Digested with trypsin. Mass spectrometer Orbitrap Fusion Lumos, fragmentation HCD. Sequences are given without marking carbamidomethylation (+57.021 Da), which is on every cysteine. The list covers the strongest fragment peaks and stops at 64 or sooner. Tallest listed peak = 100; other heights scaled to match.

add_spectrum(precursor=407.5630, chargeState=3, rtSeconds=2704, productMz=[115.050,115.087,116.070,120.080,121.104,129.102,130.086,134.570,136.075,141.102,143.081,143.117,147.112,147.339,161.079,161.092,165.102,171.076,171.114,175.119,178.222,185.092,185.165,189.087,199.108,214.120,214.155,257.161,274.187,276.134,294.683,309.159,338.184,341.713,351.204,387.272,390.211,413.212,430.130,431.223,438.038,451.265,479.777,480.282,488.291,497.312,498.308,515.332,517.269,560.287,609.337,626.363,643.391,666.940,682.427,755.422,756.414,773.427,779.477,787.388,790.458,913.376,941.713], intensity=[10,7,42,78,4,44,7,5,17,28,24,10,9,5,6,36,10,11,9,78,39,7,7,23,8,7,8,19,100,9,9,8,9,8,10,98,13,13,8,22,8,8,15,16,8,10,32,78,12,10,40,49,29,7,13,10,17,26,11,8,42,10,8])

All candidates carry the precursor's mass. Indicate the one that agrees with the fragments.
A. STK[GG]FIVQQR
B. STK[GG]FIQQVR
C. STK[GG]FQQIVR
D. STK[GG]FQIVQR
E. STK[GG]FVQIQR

C. Matches among the b and y ions: 5 for A, 6 for B, 8 for C, 6 for D and 5 for E.

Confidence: very strong
Annotated peaks: 120.080 F immonium, 161.092 a2, 171.076 b2-H2O, 175.119 y1, 189.087 b2, 257.161 y2-NH3, 274.187 y2, 276.134 int FQ, 387.272 y3, 390.211 int K[GG]F, 413.212 b3-H2O, 431.223 b3, 498.308 y4-NH3, 515.332 y4, 560.287 b4-H2O, 626.363 y5-NH3, 643.391 y5, 773.427 y6-NH3, 790.458 y6